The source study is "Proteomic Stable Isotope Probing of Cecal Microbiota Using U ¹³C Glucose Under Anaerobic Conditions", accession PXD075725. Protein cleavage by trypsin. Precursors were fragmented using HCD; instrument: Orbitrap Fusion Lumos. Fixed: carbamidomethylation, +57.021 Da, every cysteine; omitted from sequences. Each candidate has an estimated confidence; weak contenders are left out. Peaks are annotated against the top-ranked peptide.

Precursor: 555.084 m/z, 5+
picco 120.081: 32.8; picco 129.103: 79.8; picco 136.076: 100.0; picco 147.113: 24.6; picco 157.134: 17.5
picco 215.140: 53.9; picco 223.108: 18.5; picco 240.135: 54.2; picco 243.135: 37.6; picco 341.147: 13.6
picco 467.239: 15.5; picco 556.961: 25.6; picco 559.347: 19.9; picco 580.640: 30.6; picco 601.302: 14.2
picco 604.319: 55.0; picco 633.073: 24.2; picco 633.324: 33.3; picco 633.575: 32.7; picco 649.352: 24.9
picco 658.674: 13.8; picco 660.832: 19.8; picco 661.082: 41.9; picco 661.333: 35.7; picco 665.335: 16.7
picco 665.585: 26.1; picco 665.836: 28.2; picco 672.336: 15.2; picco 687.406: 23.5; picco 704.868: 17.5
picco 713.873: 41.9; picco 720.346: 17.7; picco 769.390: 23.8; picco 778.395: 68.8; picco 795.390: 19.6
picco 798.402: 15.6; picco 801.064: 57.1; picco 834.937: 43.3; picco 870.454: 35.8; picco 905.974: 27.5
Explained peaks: 129.10 y1-H2O, 136.08 imm. Y, 147.11 y1, 215.14 a2, 243.14 b2, 341.15 internal PEN, 556.96 y14^3, 559.35 y5, 580.64 y15^3, 604.32 y16^3, 649.35 y11^2, 658.67 y17^3, 687.41 y6, 704.87 y12-H2O^2, 713.87 y12^2, 769.39 y13-H2O^2, 778.40 y13^2, 798.40 b7, 801.06 y21^3, 834.94 y14^2, 870.45 y15^2, 905.97 y16^2
Call: IEKPENSYAALEEMKDHVQGLLEK
Reliability: 0.99
Mods: none
Chemical formula: C121H195N31O41S
Calculated monoisotopic mass: 2770.3847 Da
Share of listed intensity explained: 64%
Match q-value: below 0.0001
Observed mass: 2770.384 Da
Order taken from the database: I1-E2, P4-S7, M14-V18, G20-E23